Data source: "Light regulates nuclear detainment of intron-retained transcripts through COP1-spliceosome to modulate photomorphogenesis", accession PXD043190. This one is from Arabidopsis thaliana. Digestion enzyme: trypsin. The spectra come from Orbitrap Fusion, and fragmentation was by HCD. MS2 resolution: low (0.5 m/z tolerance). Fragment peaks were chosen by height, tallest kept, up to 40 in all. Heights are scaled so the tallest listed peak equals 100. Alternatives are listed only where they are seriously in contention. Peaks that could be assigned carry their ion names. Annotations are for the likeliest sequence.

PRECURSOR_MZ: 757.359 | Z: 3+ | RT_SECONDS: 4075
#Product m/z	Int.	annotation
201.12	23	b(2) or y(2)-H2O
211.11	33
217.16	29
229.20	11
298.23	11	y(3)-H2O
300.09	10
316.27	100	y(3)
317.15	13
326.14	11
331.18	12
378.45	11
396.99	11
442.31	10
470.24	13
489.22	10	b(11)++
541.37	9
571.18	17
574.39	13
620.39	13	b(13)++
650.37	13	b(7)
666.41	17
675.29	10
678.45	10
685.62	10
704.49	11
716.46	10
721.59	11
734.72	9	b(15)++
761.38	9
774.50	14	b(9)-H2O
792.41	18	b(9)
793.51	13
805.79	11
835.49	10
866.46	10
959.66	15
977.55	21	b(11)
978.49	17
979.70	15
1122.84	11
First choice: TVGSTGM(+15.99)AAGQYVDLEGGPFPLS, 90%
Mods: oxidation on M7
Calculated monoisotopic mass: 2269.0573 Da
Share of listed intensity explained: 37%
Cleavages seen: 6 of 22
Stretches of unproven order: T1-M7, G10-Q11, Y12-V13, D14-L15, E16-F20, P21-S23